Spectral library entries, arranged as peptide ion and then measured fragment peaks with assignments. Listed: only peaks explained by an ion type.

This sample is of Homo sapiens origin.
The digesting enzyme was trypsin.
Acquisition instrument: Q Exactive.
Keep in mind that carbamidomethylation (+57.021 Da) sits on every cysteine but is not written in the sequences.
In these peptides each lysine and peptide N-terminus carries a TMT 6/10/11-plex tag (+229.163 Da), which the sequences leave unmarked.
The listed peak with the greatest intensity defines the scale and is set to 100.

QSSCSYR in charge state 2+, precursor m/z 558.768
112.09 (13.6%) <imm. R-NH3>
133.04 (15.8%) <imm. C(cam)>
136.08 (65.8%) <imm. Y>
158.09 (48.5%) <y1-NH3>
175.12 (96.2%) <y1>
223.11 (19.7%) <int SY-CO>
230.17 (100.0%) <tag ion>
251.10 (7.8%) <int SY>
321.16 (15.7%) <y2-NH3>
330.23 (21.2%) <a1>
338.18 (8.9%) <y2>
358.23 (22.0%) <b1>
425.21 (6.5%) <y3>
445.26 (24.3%) <b2>
504.30 (7.7%) <a3>
514.28 (14.2%) <b3-H2O>
532.29 (26.1%) <b3>
664.33 (19.4%) <a4>
672.28 (8.2%) <y5>
692.32 (22.9%) <b4>
751.36 (15.8%) <a5>
759.31 (31.1%) <y6>
761.35 (13.1%) <b5-H2O>
779.36 (25.4%) <b5>
Assignment confidence: 0.99